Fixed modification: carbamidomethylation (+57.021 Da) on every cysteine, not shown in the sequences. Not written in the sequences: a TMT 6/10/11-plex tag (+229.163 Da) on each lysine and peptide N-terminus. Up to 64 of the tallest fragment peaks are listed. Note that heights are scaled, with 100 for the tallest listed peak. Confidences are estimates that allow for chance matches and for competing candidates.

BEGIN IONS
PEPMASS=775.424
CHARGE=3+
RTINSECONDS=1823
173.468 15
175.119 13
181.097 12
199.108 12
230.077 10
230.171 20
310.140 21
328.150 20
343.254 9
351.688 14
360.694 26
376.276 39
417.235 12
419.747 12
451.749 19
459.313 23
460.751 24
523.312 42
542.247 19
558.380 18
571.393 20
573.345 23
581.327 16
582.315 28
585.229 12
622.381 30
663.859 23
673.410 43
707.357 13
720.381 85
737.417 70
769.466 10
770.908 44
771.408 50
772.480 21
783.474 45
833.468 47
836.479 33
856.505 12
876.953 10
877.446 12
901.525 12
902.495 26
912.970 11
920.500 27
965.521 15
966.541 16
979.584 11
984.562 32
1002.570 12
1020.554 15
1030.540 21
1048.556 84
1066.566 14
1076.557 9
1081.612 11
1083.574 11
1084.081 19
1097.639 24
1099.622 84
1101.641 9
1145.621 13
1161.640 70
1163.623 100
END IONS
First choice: ITEM(ox)LSQLPTEVDVM(ox)K [very strong, 99%]
Modifications: oxidation on M4 and oxidation on M15 | Share of listed intensity explained: 72% | Backbone bonds with an ion: 14 of 15 | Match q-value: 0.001 | Measured neutral mass: 2323.250 Da
Ions assigned:
m/z 1163.623: y8
m/z 720.381: b4
m/z 1099.622: y8-CH4SO
m/z 1048.556: b7
m/z 1161.640: b8
m/z 737.417: y4
m/z 833.468: b5
m/z 673.410: y4-CH4SO
m/z 523.312: y2
m/z 376.276: y1
m/z 836.479: y5
m/z 984.562: b7-CH4SO
m/z 622.381: y3
m/z 582.315: y8++
m/z 920.500: b6
m/z 902.495: b6-H2O
m/z 360.694: y4-NH3++
m/z 1097.639: b8-CH4SO
m/z 459.313: y2-CH4SO
m/z 573.345: b3
m/z 772.480: y5-CH4SO
m/z 310.140: int PTE-H2O
m/z 1030.540: b7-H2O
m/z 230.171: cleaved tag
m/z 328.150: int PTE
m/z 542.247: int PTEVD
m/z 558.380: y3-CH4SO
m/z 965.521: y6
m/z 1066.566: y7
m/z 1145.621: y8-H2O
m/z 181.097: int PT-H2O
m/z 901.525: y6-CH4SO
m/z 199.108: int PT
m/z 856.505: b6-CH4SO
m/z 1002.570: y7-CH4SO
m/z 769.466: b5-CH4SO
m/z 343.254: b1

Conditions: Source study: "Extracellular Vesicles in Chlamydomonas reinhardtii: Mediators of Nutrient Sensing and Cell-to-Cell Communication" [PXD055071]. Organism(s): Chlamydomonas reinhardtii. The study examines extracellular vesicles released by the green microalga Chlamydomonas reinhardtii at different growth stages and under nitrogen depletion. EV proteomes were compared across logarithmic growth, nitrogen depletion and plateau (stationary) stage cultures, each in triplicate. Sample details: material: extracellular vesicles from culture medium. The peptides come from proteins digested with trypsin. The fragmentation method was HCD, and the measurements were made on Orbitrap Fusion.